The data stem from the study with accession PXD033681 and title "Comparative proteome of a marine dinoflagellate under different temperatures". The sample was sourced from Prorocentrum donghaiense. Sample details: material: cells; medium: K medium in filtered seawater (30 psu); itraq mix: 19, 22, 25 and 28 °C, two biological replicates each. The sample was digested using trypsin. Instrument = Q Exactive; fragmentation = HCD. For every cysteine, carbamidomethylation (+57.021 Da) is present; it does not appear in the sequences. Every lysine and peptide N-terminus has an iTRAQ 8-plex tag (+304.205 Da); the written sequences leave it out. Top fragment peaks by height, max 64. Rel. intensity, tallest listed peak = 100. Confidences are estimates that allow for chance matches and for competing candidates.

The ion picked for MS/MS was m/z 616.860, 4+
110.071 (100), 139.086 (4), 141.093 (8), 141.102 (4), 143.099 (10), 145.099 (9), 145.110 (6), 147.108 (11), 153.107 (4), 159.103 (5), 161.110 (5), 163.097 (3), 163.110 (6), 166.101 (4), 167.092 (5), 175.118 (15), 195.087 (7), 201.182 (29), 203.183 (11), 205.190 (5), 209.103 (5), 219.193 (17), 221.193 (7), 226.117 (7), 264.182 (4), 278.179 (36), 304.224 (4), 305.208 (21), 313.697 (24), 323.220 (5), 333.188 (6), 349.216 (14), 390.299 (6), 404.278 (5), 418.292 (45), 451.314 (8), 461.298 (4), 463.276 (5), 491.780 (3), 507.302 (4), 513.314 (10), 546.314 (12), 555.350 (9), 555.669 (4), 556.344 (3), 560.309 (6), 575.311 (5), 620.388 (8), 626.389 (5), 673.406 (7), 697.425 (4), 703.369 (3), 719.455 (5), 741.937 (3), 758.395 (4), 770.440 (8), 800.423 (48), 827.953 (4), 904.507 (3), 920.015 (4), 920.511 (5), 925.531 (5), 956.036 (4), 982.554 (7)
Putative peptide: IHAALDGHLKPQLESAR, 99%
Modifications: only the fixed ones
Monoisotopic mass: 2463.4171 Da
Matched intensity: 65%
Backbone bonds with an ion: 13 of 16
Protein: carnosine N-methyltransferase (PCOR1329_LOCUS43425, A0ABN9TY69)
Order not shown by the fragments: L9-K10, L13-E14, S15-A16
Explained peaks:
110.071  imm(H)
167.092  int GH-CO
175.118  y1
195.087  int GH
209.103  int HA
226.117  int PQ
278.179  b2^2
305.208  intact tag
313.697  b3^2
333.188  y3
349.216  b4^2
390.299  a1
418.292  b1
463.276  b6^2
491.780  b7^2
555.350  b2
555.669  b10^3
560.309  b8^2
575.311  y5
626.389  b3
673.406  y9^2
697.425  b4
703.369  y6
741.937  y10^2
770.440  y11^2
800.423  y7
827.953  y12^2
920.015  y14^2
920.511  y14^2 M+1
925.531  b6
982.554  b7